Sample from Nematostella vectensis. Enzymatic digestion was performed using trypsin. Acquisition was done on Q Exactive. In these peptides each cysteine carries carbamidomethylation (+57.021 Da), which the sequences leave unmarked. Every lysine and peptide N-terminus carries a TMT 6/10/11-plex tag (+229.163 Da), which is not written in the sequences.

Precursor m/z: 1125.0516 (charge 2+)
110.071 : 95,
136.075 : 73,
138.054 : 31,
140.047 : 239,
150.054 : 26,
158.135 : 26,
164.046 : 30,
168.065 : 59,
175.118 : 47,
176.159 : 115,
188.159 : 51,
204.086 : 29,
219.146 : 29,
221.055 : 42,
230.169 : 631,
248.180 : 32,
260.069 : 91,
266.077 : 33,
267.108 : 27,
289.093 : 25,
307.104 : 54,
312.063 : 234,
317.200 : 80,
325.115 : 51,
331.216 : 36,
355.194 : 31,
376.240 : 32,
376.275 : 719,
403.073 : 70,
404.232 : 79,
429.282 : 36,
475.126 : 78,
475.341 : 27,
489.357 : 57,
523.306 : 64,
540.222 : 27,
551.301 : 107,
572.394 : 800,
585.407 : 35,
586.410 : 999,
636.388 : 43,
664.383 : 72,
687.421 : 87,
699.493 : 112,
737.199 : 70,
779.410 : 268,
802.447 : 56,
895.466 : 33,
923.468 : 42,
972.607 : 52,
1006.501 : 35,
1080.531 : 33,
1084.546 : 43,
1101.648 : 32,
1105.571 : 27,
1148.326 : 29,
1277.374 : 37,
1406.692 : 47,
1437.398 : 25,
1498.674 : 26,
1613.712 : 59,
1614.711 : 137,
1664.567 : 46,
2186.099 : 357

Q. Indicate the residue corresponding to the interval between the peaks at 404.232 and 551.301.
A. A residue mass of 147.068, that of phenylalanine (F), matches the observed gap of 147.069.

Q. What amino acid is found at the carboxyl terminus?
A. Lysine (K)

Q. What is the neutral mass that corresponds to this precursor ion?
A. 2248.089 Da [(m/z − 1.00728) × 2].

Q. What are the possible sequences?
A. SSFIDGSM(+15.99)VYDDDPVK
Chance of being right: 99%

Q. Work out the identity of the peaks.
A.
- 376.275: y1
- 475.341: y2
- 572.394: y3
- 687.421: y4
- 802.447: y5
- 1080.531: y7
- 317.200: b1
- 404.232: b2
- 551.301: b3
- 664.383: b4
- 779.410: b5
- 923.468: b7
- 1406.692: y11-CH4SO
- 1006.501: b8-CH4SO
- 1105.571: b9-CH4SO
- 1498.674: b12-CH4SO
- 1613.712: b13-CH4SO
- 376.240: a2
- 523.306: a3
- 636.388: a4
- 895.466: a7
- 136.075: imm Y
- 230.169: tag ion

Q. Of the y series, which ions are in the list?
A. y1, y2, y3, y4, y5 and y7.